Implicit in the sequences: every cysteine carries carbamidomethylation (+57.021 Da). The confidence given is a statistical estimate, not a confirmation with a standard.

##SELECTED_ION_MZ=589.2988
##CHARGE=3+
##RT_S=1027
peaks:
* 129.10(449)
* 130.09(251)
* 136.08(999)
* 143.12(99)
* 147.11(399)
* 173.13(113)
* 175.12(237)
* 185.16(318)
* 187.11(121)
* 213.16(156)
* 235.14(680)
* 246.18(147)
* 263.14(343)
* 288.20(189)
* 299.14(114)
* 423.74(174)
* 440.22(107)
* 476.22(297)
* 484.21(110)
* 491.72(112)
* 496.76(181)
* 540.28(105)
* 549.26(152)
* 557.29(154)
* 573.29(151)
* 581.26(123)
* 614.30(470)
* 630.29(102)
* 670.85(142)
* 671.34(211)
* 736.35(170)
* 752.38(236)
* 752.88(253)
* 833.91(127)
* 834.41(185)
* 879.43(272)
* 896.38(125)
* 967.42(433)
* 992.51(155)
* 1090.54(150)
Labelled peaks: 136.08 (Y immonium); 235.14 (a2); 614.30 (y10 2+); 129.10 (y1-H2O); 147.11 (y1); 263.14 (b2); 185.16 (internal IV-CO); 752.88 (y12 2+ iso1); 130.09 (y1-NH3); 752.38 (y12 2+); 671.34 (y11 2+ iso1); 834.41 (y13 2+ iso1); 423.74 (y7 2+); 213.16 (internal IV); 1090.54 (y9); 246.18 (y2); 670.85 (y11 2+); 833.91 (y13 2+); 440.22 (internal YYL)
Leading candidate: VYYLHEDDRSEIVK (almost certain)
Modifications: none | Chemical formula: C79H120N20O26 | Mass error: +3.6 ppm | Backbone bonds with an ion: 8 of 13 | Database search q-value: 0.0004 | Protein: Coenzyme F420H(2) oxidase (fpaA, O27404) | Taxon: Methanothermobacter thermautotrophicus | Observed mass: 1764.875 Da | Order not shown by the fragments: E6-D7, D8-I12

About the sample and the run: Recorded for this sample: organism: SEM1b microbial consortium (Ruminiclostridium thermocellum, Coprothermobacter proteolyticus, Methanothermobacter thermautotrophicus and others); material: cells from culture; medium: spruce cellulose medium; time: 38 h. enzyme=trypsin. MS2 spectra: HCD, acquired on Q Exactive.